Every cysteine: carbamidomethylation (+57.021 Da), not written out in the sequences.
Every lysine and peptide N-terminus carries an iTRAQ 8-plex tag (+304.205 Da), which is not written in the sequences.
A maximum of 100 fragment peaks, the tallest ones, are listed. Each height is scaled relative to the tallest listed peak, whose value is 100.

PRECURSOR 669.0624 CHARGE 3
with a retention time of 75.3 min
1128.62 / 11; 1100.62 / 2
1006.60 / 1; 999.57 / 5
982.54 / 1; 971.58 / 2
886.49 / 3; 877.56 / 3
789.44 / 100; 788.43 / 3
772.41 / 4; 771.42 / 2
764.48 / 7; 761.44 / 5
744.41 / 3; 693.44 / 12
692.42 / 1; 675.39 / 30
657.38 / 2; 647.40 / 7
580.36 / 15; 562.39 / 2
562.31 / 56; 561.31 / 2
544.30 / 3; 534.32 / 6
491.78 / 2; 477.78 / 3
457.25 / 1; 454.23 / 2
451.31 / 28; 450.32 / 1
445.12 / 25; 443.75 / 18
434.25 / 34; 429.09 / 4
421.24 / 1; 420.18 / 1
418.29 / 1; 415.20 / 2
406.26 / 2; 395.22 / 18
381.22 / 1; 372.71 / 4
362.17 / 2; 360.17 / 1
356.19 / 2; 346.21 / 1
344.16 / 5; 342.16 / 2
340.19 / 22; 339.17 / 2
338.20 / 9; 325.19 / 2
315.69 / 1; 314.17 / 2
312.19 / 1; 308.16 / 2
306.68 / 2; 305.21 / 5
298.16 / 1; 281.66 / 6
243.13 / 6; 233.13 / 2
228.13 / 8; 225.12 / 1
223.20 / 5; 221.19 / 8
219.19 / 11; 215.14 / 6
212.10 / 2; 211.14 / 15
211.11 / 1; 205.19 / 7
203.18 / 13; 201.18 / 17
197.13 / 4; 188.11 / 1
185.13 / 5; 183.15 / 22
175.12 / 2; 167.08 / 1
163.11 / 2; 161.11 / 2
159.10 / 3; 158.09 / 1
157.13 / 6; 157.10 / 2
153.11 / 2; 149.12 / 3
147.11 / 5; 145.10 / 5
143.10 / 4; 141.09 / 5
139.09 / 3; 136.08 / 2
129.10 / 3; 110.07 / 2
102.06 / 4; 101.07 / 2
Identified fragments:
m/z 451.31: y1
m/z 580.36: y2
m/z 693.44: y3
m/z 764.48: y4
m/z 877.56: y5
m/z 1006.60: y6
m/z 434.25: b1
m/z 562.31: b2
m/z 675.39: b3
m/z 789.44: b4
m/z 886.49: b5
m/z 999.57: b6
m/z 1128.62: b7
m/z 544.30: b2-H2O
m/z 657.38: b3-H2O
m/z 771.42: b4-H2O
m/z 772.41: b4-NH3
m/z 982.54: b6-NH3
m/z 406.26: a1
m/z 534.32: a2
m/z 647.40: a3
m/z 761.44: a4
m/z 971.58: a6
m/z 1100.62: a7
m/z 157.13: int IA-CO
m/z 183.15: int PL-CO
m/z 185.13: int IA
m/z 211.14: int PL
m/z 212.10: int NP
m/z 215.14: int LE-CO
m/z 225.12: int LE-H2O
m/z 228.13: int IN
m/z 243.13: int LE
m/z 314.17: int EIA
m/z 325.19: int INP
m/z 340.19: int PLE
m/z 356.19: int QIN
m/z 454.23: int NPLE
m/z 101.07: Imm-Q
m/z 102.06: Imm-E
m/z 305.21: cleaved tag
Peptide call: EQINPLEIALEK
Match probability: 99%
Theoretical neutral mass: 2004.1717 Da; Precursor error: -3.1 ppm; Backbone bonds with an ion: 11 of 11; Source protein: DNA repair protein RAD50 (Rad50, Q9JIL8); Protein positions: 910-921; Neutral mass: 2004.165 Da

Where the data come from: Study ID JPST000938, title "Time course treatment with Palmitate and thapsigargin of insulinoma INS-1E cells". The sample originates from Rattus rattus. Experimental condition: material: INS-1E insulinoma cells; strain: INS-1E. Digestion was done with trypsin. The fragmentation method was HCD, and the measurements were made on LTQ Orbitrap Velos.